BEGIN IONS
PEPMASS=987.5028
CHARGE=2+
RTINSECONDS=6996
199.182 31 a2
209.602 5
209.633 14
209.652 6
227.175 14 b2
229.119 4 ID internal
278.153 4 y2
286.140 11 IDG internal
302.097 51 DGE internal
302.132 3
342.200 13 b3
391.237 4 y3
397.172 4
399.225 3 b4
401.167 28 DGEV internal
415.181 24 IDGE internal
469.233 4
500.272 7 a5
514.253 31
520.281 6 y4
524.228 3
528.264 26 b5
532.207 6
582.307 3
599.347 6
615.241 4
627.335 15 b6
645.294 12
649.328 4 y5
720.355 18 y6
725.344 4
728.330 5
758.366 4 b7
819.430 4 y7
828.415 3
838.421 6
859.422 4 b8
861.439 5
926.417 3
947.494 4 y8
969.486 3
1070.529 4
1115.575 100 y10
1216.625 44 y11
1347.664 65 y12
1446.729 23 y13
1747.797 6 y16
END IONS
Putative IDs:
#1 LIDGEVMTPAQVAEELMK: 0.99
Molecular formula: C85H144N20O29S2
Monoisotopic mass: 1972.9850 Da
Bonds covered: 14 of 17
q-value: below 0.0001
Order taken from the database: P9-A10, M17-K18

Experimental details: Taxonomy: Arabidopsis thaliana. Digestion of the proteins employed trypsin. Acquisition details: instrument Q Exactive HF, fragmentation HCD.